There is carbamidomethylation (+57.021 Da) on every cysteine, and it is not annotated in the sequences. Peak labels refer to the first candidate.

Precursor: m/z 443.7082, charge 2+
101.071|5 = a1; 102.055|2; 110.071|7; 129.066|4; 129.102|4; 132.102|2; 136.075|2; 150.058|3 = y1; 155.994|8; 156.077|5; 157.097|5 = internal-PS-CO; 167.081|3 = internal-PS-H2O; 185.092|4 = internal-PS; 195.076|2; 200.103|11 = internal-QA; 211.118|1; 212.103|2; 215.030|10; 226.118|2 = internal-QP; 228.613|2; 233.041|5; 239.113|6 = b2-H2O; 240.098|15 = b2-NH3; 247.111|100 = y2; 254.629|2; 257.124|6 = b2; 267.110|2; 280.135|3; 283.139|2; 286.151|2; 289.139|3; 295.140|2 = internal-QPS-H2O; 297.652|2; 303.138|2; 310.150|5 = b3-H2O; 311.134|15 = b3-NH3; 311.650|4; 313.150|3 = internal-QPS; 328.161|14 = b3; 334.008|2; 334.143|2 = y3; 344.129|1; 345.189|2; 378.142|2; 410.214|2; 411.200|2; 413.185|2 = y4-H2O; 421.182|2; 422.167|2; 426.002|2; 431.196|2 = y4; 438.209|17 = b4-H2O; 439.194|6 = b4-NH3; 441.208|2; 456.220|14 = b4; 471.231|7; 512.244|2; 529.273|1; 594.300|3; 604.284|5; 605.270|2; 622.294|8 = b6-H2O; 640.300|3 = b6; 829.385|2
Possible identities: {"QQAQPSPM": "99%"}
Mods: none | Elemental formula: C36H59N11O13S | Calculated monoisotopic mass: 885.4015 Da | Cleavages seen: 6 of 7 | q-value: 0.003 | Protein match: Acyl-coenzyme A thioesterase 8 (ACOT8, O14734) | Position in protein: 129-136 | Taxon: Homo sapiens | Order not fixed by the main ion series: none

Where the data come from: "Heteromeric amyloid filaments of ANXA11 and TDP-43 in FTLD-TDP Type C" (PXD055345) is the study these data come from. Organism: Homo sapiens. Sample details: material: prefrontal cortex, sarkosyl-insoluble filament extract; clinical group: FTLD-TDP type C; extract: sarkosyl-insoluble, chymotrypsin digest; fraction: 1. Proteins were digested with chymotrypsin. MS2 spectra: HCD, acquired on Q Exactive Plus.